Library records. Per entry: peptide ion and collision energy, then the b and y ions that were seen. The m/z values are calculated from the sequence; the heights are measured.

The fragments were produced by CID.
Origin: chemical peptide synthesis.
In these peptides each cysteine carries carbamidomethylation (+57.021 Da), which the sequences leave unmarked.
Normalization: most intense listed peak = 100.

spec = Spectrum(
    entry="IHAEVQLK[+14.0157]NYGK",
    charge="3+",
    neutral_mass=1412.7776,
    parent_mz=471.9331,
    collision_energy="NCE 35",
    mz_values=[251.150, 322.187, 368.721, 432.751, 451.230, 482.285, 546.806, 582.325, 605.833, 634.343, 650.854, 736.435],
    intensity_values=[17, 2, 3, 1, 3, 4, 7, 100, 2, 4, 7, 1],
    assignment=["b2", "b3", "y6++", "y7++", "b4", "y8++", "y9++", "y10++", "b10++", "b11++", "y11++", "y6"]
)

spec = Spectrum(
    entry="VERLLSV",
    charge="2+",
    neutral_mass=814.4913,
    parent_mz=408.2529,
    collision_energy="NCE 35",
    mz_values=[118.086, 205.118, 229.118, 294.197, 306.197, 318.202, 349.713, 358.719, 385.219, 431.286, 498.303, 587.388, 611.388, 698.420, 716.430],
    intensity_values=[4, 59, 11, 8, 18, 5, 25, 4, 28, 3, 8, 25, 100, 45, 10],
    assignment=["y1", "y2", "b2", "y5++", "b5++", "y3", "b6++", "y6++", "b3", "y4", "b4", "y5", "b5", "b6", "y6"]
)

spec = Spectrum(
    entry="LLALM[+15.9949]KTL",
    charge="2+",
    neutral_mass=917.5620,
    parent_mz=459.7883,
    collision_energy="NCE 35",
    mz_values=[227.175, 233.150, 298.213, 343.717, 346.704, 361.245, 394.241, 403.246, 411.297, 508.280, 558.332, 621.364, 686.427, 692.401, 787.475, 805.485],
    intensity_values=[37, 3, 12, 1, 11, 4, 16, 5, 4, 14, 4, 18, 5, 100, 15, 5],
    assignment=["b2", "y2", "b3", "b6++", "y6++", "y3", "b7++", "y7++", "b4", "y4", "b5", "y5", "b6", "y6", "b7", "y7"]
)

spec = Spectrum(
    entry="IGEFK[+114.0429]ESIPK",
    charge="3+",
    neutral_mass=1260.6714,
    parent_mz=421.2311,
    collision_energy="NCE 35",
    mz_values=[147.113, 171.113, 222.644, 244.166, 287.166, 300.155, 345.184, 357.250, 408.235, 409.706, 444.282, 447.224, 453.222, 481.769, 509.764, 546.290, 558.290, 573.324, 574.801, 689.362, 818.404, 905.436],
    intensity_values=[5, 8, 2, 63, 1, 11, 12, 15, 29, 29, 35, 17, 7, 16, 9, 16, 5, 30, 100, 5, 2, 12],
    assignment=["y1", "b2", "y4++", "y2", "y5++", "b3", "b5++", "y3", "y6++", "b6++", "y4", "b4", "b7++", "y7++", "b8++", "y8++", "b9++", "y5", "y9++", "b5", "b6", "b7"]
)

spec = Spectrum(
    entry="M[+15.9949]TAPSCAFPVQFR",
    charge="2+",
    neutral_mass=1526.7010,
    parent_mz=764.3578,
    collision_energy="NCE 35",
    mz_values=[249.090, 320.127, 322.187, 450.246, 504.212, 549.314, 604.798, 640.316, 646.367, 664.243, 690.840, 735.280, 793.436, 864.473, 882.348, 1024.503, 1078.470, 1111.535, 1206.528, 1208.588, 1279.625, 1353.597],
    intensity_values=[17, 11, 4, 9, 2, 3, 24, 21, 73, 3, 2, 9, 18, 32, 25, 7, 6, 3, 5, 100, 7, 3],
    assignment=["b2", "b3", "y2", "y3", "b5", "y4", "y10++", "y11++", "y5", "b6", "y12++", "b7", "y6", "y7", "b8", "y8", "b10", "y9", "b11", "y10", "y11", "b12"]
)